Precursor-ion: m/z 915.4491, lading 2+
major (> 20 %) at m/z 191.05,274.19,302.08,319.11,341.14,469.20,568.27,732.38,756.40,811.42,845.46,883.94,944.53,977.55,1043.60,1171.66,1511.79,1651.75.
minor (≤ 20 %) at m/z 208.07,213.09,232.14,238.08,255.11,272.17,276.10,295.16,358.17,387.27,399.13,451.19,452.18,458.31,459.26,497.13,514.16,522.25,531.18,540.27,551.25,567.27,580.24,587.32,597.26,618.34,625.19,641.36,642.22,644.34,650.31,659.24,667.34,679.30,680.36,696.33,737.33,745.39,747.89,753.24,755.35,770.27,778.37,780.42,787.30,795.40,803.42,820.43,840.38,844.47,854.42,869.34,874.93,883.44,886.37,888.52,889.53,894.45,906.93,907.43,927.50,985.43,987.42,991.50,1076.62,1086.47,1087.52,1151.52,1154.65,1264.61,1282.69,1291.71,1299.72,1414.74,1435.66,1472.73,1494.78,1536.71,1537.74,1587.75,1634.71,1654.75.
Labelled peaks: 944.53 [y8] | 845.46 [y7] | 732.38 [y6] | 1511.79 [y13] | 1043.60 [y9] | 811.42 [y14-H2O^2] | 756.40 [y13^2] | 191.05 [b1] | 469.20 [internal QPDQ] | 1171.66 [y10] | 302.08 [b2-NH3] | 568.27 [internal PDQQV] | 341.14 [internal QPD] | 319.11 [b2] | 274.19 [y2] | 618.34 [y5] | 886.37 [b7] | 869.34 [b7-NH3] | 1299.72 [y11] | 667.34 [internal PDQQVV] | 787.30 [b6] | 770.27 [b6-NH3] | 387.27 [y3] | 747.89 [y13-NH3^2] | 907.43 [precursor-NH3^2 iso1] | 458.31 [y4] | 514.16 [b4-NH3] | 1414.74 [y12] | 820.43 [y14^2] | 642.22 [b5-NH3] | 255.11 [b2-CH4SO] | 531.18 [b4] | 1282.69 [y11-NH3] | 906.93 [precursor-NH3^2] | 927.50 [y8-NH3] | 659.24 [b5] | 1494.78 [y13-NH3] | 985.43 [b8] | 213.09 [internal PD] | 399.13 [b3-NH3]
Proposed peptide: (+43.01)-M(+15.99)QPDQQVVINC(+57.02)AIVR
Certainty: 0.99
Modifications: carbamylation on the N-terminus, oxidation on M1 and carbamidomethylation on C11 | Chemical formula: C75H128N24O25S2 | Explained intensity: 66% | Cleavages seen: 13 of 14 | From protein: Vasodilator-stimulated phosphoprotein (VASP, P50552) | Precursor neutral mass: 1828.884 Da | Order taken from the database: V14-R15

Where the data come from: Origin (species): Homo sapiens. Sample conditions: strain: BT-474; material: cultured breast cancer cells; extract: full proteome, hydrophilic strong anion exchange fractionation; fraction: 4. The peptides result from digestion with trypsin. Peptides were fragmented with HCD.